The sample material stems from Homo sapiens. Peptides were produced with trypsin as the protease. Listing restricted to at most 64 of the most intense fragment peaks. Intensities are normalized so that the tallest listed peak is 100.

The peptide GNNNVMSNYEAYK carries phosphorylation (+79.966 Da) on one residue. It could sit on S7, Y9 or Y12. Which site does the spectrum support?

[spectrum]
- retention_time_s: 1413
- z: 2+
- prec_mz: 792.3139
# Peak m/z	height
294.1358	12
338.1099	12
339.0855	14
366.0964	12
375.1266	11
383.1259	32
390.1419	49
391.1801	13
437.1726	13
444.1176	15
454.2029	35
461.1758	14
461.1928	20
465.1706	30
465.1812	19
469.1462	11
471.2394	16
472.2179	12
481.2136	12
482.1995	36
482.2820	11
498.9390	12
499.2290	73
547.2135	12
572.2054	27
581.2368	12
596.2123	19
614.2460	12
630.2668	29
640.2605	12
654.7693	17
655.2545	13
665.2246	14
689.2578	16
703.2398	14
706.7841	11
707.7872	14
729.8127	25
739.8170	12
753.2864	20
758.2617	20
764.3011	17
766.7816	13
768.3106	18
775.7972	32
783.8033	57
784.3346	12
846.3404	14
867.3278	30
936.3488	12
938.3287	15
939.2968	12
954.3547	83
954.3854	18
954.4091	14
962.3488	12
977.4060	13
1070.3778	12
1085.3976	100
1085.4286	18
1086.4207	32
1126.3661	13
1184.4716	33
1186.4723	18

Take y2 at 390.1419 and y3 at 461.1758: this evidence fits Y12 and not Y9. The ion evidence from y2 at 390.1419, y5 at 753.2864 and y6 at 867.3278 matches a modified Y12 and not a modification on S7. The modification lies on Y12, hence GNNNVMSNYEAY[+79.9663]K.

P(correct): 0.98
Marked peaks:
  383.1259 b4-NH3
  390.1419 y2
  444.1176 int. EAY[+79.9663]
  461.1758 y3
  481.2136 b5-H2O
  482.1995 b5-NH3
  499.2290 b5
  572.2054 y4-H2O
  630.2668 b6
  706.7841 y11(2+)
  753.2864 y5
  783.8033 precursor-NH3(2+)
  867.3278 y6
  936.3488 y7-H2O
  954.3547 y7
  1085.3976 y8
  1184.4716 y9